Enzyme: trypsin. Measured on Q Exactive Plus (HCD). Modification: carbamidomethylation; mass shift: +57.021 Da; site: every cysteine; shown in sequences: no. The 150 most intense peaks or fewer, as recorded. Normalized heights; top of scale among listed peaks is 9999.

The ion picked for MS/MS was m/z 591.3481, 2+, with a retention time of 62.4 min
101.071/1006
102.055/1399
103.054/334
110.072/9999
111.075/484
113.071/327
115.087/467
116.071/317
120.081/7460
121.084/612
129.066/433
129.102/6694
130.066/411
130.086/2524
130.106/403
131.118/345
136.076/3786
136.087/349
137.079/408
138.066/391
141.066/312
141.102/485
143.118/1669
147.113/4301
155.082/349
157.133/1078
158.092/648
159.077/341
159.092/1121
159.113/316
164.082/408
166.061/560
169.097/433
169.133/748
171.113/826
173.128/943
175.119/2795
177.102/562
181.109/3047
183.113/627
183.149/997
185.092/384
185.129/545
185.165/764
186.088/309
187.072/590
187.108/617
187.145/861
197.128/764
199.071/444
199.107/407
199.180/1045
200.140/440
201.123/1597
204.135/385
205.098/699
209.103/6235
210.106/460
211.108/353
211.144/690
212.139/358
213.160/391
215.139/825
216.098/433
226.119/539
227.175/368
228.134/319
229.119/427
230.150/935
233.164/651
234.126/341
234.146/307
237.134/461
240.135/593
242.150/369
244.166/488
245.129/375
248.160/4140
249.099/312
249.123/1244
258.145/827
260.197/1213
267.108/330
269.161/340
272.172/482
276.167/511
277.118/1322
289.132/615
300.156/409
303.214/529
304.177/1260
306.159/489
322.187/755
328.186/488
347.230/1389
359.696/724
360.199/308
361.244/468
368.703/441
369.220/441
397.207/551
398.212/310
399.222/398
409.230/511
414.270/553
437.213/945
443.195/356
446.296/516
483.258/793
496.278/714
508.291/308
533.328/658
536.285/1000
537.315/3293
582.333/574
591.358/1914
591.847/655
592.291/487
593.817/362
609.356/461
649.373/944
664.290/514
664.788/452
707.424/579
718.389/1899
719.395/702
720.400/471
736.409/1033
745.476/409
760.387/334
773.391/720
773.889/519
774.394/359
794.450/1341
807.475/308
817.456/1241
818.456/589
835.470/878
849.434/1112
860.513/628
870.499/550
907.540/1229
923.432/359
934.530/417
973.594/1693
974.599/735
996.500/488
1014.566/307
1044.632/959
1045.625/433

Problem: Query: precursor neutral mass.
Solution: 1180.682 Da; that is (m/z − 1.00728) times 2.

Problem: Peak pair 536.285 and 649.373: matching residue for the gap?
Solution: Spacing 113.088 -> leucine or isoleucine (L/I), residue mass 113.084.

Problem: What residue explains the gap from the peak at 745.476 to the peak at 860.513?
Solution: The separation is 115.037, consistent with aspartate (D) at residue mass 115.027.

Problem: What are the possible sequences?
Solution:
  HALDVLSVVTK 99%

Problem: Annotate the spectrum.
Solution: 110.072: immonium H, 111.075: immonium H isotope, 129.102: y1-H2O, 130.086: y1-NH3, 130.106: y1-H2O isotope, 147.113: y1, 157.133: AL-CO internal, 159.113: SV-CO internal, 169.097: SV-H2O internal, 173.128: LS-CO internal, 181.109: a2, 183.113: LS-H2O internal, 185.129: AL internal, 185.165: VL-CO internal, 187.108: SV internal, 201.123: LS internal, 209.103: b2, 210.106: b2 isotope, 213.160: VL internal, 229.119: LD internal, 230.150: y2-H2O, 248.160: y2, 300.156: ALD internal, 304.177: b3-H2O, 322.187: b3, 328.186: LDV internal, 347.230: y3, 359.696: b7-H2O^2, 360.199: b7-H2O^2 isotope, 368.703: b7^2, 399.222: ALDV internal, 409.230: b8-H2O^2, 437.213: b4, 446.296: y4, 508.291: a5, 533.328: y5, 536.285: b5, 582.333: prec-H2O^2, 649.373: b6, 718.389: b7-H2O, 719.395: b7-H2O isotope, 720.400: b7-H2O 2nd isotope, 736.409: b7, 745.476: y7, 807.475: a8, 817.456: b8-H2O, 818.456: b8-H2O isotope, 835.470: b8, 860.513: y8, 934.530: b9, 973.594: y9, 974.599: y9 isotope, 1044.632: y10